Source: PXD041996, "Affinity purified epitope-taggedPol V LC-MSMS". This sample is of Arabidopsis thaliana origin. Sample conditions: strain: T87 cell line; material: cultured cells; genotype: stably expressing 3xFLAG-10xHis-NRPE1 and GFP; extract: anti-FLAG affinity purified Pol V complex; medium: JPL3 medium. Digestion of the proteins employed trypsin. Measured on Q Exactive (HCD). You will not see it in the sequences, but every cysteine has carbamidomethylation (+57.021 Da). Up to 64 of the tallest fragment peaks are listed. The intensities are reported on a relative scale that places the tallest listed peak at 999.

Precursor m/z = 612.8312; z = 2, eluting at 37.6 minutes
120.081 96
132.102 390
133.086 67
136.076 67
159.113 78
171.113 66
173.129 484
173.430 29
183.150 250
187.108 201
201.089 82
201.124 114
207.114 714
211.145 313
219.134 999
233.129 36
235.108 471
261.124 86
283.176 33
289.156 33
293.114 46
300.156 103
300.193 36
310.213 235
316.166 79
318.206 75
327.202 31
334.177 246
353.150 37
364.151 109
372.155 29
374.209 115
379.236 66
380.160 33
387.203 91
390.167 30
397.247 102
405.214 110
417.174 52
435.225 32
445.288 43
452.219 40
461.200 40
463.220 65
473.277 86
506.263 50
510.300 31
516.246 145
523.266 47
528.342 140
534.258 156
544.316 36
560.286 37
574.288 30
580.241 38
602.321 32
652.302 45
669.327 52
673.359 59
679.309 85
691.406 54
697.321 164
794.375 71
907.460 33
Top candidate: SFVAEYPIVSI [99%]
Modifications: none
Molecular formula: C59H89N11O17
Theoretical neutral mass: 1223.6438 Da
Mass error: +3.3 ppm
Backbone bonds with an ion: 9 of 10
Specificity: one end was not made by the enzyme
Interpreted peaks:
* 120.081 = imm. F
* 132.102 = y1
* 136.076 = imm. Y
* 159.113 = int. VS-CO
* 171.113 = int. VA
* 183.150 = int. PI-CO
* 187.108 = int. VS
* 201.089 = int. AE
* 201.124 = y2-H2O
* 207.114 = a2
* 211.145 = int. PI
* 219.134 = y2
* 233.129 = int. YP-CO
* 235.108 = b2
* 261.124 = int. YP
* 293.114 = int. EY
* 300.156 = int. VAE
* 300.193 = y3-H2O
* 310.213 = int. PIV
* 316.166 = b3-H2O
* 318.206 = y3
* 334.177 = b3
* 364.151 = int. AEY
* 372.155 = int. EYP-H2O
* 374.209 = int. YPI
* 387.203 = b4-H2O
* 390.167 = int. EYP
* 397.247 = int. PIVS
* 405.214 = b4
* 463.220 = int. VAEY
* 473.277 = int. YPIV
* 506.263 = a5
* 516.246 = b5-H2O
* 528.342 = y5
* 534.258 = b5
* 669.327 = a6
* 679.309 = b6-H2O
* 691.406 = y6
* 697.321 = b6
* 794.375 = b7
* 907.460 = b8